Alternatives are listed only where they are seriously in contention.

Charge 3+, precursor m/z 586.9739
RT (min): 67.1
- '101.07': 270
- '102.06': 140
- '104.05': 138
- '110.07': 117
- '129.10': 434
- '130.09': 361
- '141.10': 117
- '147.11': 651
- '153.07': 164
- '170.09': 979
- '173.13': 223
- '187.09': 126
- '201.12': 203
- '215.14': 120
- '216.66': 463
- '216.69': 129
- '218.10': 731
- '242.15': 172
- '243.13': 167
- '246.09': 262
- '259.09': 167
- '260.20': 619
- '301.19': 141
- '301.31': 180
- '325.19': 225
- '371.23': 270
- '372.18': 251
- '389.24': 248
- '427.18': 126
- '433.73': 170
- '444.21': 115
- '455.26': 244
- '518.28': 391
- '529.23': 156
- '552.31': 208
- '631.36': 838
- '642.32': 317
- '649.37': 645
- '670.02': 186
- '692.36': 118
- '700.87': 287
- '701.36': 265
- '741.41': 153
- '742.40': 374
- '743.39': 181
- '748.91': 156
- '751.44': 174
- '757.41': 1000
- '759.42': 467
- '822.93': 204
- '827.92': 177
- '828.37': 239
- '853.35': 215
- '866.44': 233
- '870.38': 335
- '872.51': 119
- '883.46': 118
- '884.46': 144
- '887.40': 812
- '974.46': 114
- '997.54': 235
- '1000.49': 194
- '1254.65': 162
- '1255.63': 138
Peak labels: 147.11 = y1; 260.20 = y2; 389.24 = y3; 518.28 = y4; 631.36 = y5; 759.42 = y6; 872.51 = y7; 700.87 = y11^2+; 757.41 = y12^2+; 822.93 = y13^2+; 246.09 = b2; 887.40 = b7; 444.21 = b7^2+; 1000.49 = b8; 129.10 = y1-H2O; 130.09 = y1-NH3; 371.23 = y3-H2O; 741.41 = y6-H2O; 742.40 = y6-NH3; 692.36 = y11-NH3^2+; 870.38 = b7-NH3; 218.10 = a2; 215.14 = int. LE-CO; 242.15 = int. LQ; 243.13 = int. LE; 259.09 = int. EE; 372.18 = int. LEE; 529.23 = int. REQD; 101.07 = imm Q; 102.06 = imm E; 104.05 = imm M
Hits: {"NMIREQDLQLEELK": "99%"}
PTMs: none
Precursor mass error: +1.0 ppm
Bonds covered: 10 of 13
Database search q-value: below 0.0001
Source protein: General vesicular transport factor p115 (Uso1, Q9Z1Z0)
Location: 657-670
Taxon: Mus musculus
Measured neutral mass: 1757.900 Da
Order not fixed by the main ion series: R4-D7

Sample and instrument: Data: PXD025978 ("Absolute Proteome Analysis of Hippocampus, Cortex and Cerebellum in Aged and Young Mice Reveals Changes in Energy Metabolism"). Organism(s): Mus musculus. The sample: strain: C57BL/10J; extract: SDS lysate, MED FASP LysC and trypsin digest. The protease here was trypsin. Setup: Q Exactive HF, HCD.